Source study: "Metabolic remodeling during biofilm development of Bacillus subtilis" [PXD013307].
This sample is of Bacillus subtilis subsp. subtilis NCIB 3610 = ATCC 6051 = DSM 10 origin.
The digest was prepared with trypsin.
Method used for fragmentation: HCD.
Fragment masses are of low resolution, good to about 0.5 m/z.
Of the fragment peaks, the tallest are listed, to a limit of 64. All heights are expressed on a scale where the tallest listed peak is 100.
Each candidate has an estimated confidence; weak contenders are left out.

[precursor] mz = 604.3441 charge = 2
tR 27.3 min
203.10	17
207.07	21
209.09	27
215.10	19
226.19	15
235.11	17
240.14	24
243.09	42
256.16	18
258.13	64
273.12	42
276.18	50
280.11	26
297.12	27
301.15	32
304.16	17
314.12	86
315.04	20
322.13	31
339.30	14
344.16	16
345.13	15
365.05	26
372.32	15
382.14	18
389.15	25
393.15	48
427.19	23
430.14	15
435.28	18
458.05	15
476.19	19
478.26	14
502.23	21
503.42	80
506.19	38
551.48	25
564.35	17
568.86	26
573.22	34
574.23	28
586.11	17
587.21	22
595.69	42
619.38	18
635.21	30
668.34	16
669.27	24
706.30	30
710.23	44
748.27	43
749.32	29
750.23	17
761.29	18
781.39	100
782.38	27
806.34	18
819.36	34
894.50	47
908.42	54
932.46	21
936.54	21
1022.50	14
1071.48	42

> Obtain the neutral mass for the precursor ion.
(m/z − 1.00728) × 2 = 1206.674 Da.

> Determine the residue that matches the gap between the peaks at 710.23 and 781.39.
Between the peaks lies a gap of 71.16, matching alanine (A), for which the residue mass is 71.04.

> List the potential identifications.
ANQIAHALIEK (confidence 0.99)

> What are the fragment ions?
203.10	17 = unassigned
207.07	21 = unassigned
209.09	27 = unassigned
215.10	19 = unassigned
226.19	15 = unassigned
235.11	17 = unassigned
240.14	24 = unassigned
243.09	42 = unassigned
256.16	18 = unassigned
258.13	64 = y(2)-18
273.12	42 = unassigned
276.18	50 = y(2)
280.11	26 = unassigned
297.12	27 = b(3)-17
301.15	32 = unassigned
304.16	17 = unassigned
314.12	86 = b(3)
315.04	20 = unassigned
322.13	31 = unassigned
339.30	14 = unassigned
344.16	16 = unassigned
345.13	15 = unassigned
365.05	26 = unassigned
372.32	15 = unassigned
382.14	18 = unassigned
389.15	25 = y(3)
393.15	48 = unassigned
427.19	23 = b(4)
430.14	15 = unassigned
435.28	18 = unassigned
458.05	15 = unassigned
476.19	19 = unassigned
478.26	14 = unassigned
502.23	21 = y(4)
503.42	80 = unassigned
506.19	38 = unassigned
551.48	25 = unassigned
564.35	17 = unassigned
568.86	26 = y(10)^2
573.22	34 = y(5)
574.23	28 = unassigned
586.11	17 = unassigned
587.21	22 = unassigned
595.69	42 = unassigned
619.38	18 = unassigned
635.21	30 = b(6)
668.34	16 = unassigned
669.27	24 = unassigned
706.30	30 = b(7)
710.23	44 = y(6)
748.27	43 = unassigned
749.32	29 = unassigned
750.23	17 = unassigned
761.29	18 = unassigned
781.39	100 = y(7)
782.38	27 = y(7) M+1
806.34	18 = unassigned
819.36	34 = b(8)
894.50	47 = y(8)
908.42	54 = unassigned
932.46	21 = b(9)
936.54	21 = unassigned
1022.50	14 = y(9)
1071.48	42 = unassigned

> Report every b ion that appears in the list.
b3, b4, b6, b7, b8 and b9.

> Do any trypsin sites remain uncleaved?
There are none.

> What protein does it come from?
Plipastatin synthase subunit B (ppsB, P39846), residues 504 to 514.

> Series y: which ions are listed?
y2, y3, y4, y5, y6, y7, y8, y9 and y10.